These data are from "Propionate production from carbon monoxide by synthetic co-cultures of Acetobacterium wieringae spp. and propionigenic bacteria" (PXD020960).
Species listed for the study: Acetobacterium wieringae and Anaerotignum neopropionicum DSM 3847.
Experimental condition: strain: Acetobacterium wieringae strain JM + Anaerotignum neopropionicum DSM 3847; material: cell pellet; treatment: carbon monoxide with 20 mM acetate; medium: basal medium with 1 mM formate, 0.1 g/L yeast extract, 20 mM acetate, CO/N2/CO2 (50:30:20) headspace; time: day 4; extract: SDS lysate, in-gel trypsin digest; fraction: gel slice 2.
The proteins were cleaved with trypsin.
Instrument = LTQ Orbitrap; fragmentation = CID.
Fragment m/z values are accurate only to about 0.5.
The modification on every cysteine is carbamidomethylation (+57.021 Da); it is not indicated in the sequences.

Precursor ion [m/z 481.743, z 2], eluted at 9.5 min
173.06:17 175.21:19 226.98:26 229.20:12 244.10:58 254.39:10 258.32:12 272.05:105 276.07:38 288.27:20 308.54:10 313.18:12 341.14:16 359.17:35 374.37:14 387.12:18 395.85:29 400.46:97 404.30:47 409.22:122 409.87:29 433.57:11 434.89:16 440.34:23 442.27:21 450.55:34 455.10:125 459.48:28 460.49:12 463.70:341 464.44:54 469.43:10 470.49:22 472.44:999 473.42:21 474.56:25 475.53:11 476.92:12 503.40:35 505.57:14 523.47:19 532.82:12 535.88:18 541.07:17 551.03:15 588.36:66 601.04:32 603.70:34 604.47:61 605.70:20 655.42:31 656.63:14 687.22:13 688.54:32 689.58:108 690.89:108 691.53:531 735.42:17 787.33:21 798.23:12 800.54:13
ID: DGVSTVQEK (0.99)
Elemental formula: C39H67N11O17
Calculated mass: 961.4716 Da
Explained intensity: 52%
Backbone bonds with an ion: 6 of 8
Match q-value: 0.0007
Organism: Acetobacterium wieringae
Matched peaks: 276.07: y2, 404.30: y3, 503.40: y4, 604.47: y5, 691.53: y6, 395.85: y7^2+, 272.05: b3, 359.17: b4, 442.27: b5-18, 244.10: a3, 472.44: precursor-18^2+